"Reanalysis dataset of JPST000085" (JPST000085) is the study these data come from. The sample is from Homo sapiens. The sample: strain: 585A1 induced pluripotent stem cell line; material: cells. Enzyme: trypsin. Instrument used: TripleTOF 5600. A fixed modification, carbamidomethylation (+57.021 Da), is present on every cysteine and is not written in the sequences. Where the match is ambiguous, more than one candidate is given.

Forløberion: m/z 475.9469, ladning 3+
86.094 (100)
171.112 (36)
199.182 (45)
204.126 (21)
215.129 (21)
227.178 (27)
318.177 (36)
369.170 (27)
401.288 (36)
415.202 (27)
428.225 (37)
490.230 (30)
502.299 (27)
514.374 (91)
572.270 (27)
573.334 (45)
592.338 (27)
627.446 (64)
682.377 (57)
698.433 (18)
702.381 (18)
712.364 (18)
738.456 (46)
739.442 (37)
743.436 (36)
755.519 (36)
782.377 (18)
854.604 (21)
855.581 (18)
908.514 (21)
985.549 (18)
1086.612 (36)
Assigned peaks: 86.094 Imm-L/I, 171.112 b2, 369.170 b4-18, 401.288 y3, 514.374 y4, 572.270 b6, 627.446 y5, 755.519 y6, 782.377 b8-17
ID: GLSEGQVQLLLLR, near certain, 99%
Modified residues: none
Molecular formula: C63H112N18O19
Calculated mass: 1424.8351 Da
Matched intensity: 39%
Bonds covered: 6 of 12
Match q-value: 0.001
Protein match: Brefeldin A-inhibited guanine nucleotide-exchange protein 3 (ARFGEF3, Q5TH69)